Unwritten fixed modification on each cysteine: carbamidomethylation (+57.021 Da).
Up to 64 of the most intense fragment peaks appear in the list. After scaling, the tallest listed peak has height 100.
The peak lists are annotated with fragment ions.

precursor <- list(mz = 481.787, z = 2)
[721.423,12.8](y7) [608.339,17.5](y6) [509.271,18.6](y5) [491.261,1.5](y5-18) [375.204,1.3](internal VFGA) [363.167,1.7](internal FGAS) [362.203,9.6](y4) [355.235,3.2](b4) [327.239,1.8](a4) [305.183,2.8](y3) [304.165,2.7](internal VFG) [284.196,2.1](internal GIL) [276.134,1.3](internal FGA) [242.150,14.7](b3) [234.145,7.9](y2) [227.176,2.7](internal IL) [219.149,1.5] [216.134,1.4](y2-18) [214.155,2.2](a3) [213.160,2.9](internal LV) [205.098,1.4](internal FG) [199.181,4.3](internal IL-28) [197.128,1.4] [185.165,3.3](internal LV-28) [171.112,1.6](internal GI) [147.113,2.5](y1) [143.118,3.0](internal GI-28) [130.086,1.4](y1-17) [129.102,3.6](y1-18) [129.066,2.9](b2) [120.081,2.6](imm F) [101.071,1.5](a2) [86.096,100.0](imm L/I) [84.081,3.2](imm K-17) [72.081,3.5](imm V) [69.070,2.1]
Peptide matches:
1) AGILVFGASK (almost certain)
Molecular formula: C45H75N11O12
Share of listed intensity explained: 98%
Neutral mass: 961.559 Da
Order not shown by the fragments: A1-G2

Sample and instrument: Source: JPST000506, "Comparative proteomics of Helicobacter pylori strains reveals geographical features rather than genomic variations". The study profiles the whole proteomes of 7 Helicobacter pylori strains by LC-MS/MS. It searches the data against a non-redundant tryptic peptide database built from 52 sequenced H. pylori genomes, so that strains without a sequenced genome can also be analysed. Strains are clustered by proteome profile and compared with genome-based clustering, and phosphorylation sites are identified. The sample: organism: Helicobacter pylori. The proteins were cleaved with trypsin.